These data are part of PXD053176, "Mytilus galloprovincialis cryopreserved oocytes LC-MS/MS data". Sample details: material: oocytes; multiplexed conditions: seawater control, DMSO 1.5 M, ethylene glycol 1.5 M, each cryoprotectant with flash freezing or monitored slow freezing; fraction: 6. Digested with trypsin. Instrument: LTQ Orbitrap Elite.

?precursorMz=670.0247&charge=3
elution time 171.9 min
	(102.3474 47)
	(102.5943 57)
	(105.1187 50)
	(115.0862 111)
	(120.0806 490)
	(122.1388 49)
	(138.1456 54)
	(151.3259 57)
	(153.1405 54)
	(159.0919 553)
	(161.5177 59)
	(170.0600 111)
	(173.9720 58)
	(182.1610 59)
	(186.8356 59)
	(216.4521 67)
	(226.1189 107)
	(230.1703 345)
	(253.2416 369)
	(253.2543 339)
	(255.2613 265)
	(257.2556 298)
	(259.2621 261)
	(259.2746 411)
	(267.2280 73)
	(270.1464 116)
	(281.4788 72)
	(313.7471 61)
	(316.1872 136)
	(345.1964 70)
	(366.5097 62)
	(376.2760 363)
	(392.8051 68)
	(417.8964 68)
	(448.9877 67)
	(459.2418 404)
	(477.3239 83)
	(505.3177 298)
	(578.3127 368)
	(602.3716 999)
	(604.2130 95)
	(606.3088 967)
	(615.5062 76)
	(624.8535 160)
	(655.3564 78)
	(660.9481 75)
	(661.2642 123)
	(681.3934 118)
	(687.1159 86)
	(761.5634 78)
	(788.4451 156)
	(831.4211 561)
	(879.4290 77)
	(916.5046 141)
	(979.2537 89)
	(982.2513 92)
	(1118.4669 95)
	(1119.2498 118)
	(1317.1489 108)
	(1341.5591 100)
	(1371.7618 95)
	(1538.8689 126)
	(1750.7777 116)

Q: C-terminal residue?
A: K (lysine).

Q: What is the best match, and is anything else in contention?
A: [+229.1629]-DNFPQIFEWPEK[+229.1629]
Conf.: 0.99

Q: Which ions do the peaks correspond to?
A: 376.2760 y1, 505.3177 y2, 602.3716 y3, 788.4451 y4, 345.1964 b1, 459.2418 b2, 606.3088 b3, 831.4211 b5, 578.3127 a3, 226.1189 internal PQ, 120.0806 imm(F), 159.0919 imm(W), 230.1703 tag ion